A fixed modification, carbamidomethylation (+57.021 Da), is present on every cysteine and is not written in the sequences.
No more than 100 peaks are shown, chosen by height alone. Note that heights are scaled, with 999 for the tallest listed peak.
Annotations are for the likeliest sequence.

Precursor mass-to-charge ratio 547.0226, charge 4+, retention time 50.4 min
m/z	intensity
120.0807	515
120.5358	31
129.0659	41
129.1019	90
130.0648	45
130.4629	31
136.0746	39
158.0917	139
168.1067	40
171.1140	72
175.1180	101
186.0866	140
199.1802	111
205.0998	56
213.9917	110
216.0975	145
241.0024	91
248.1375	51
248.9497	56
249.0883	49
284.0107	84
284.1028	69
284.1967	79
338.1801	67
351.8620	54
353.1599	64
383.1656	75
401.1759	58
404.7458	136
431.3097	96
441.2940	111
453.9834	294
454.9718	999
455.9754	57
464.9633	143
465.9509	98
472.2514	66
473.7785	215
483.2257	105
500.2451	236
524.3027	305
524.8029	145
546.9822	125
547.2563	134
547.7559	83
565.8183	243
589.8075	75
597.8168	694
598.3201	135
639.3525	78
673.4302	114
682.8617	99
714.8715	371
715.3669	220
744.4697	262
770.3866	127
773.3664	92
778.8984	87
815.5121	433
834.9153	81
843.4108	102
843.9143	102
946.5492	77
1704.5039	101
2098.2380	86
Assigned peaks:
- immonium F, 120.0807
- a2, 158.0917
- y1, 175.1180
- b2, 186.0866
- int TN, 216.0975
- int M(ox)T, 249.0883
- b4-18, 383.1656
- b4, 401.1759
- y3, 431.3097
- a5, 472.2514
- y8^2, 473.7785
- b5-17, 483.2257
- b5, 500.2451
- y9^2, 524.3027
- y9^2 M+1, 524.8029
- y10-64^2, 565.8183
- y10^2, 597.8168
- y10^2 M+1, 598.3201
- y5, 673.4302
- y12^2, 714.8715
- y12^2 M+1, 715.3669
- y6, 744.4697
- y13-17^2, 770.3866
- y13^2, 778.8984
- y7, 815.5121
- y14-17^2, 834.9153
- y14^2, 843.4108
- y14^2 M+1, 843.9143
- y8, 946.5492
ID: NATNVEQSFM(ox)TMAAEIKKR (prob. 99%)
Modified residues: oxidation on M10 | Calculated mass: 2184.0667 Da | Error: -2.5 ppm | Explained intensity: 58% | Cleavages seen: 13 of 18 | From protein: Ras-related protein Rab-1A (RAB1A, P62820) | Location: 157-175 | Measured neutral mass: 2184.061 Da

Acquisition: Derived from Homo sapiens. Proteolytic enzyme: trypsin. Spectra were acquired by HCD fragmentation.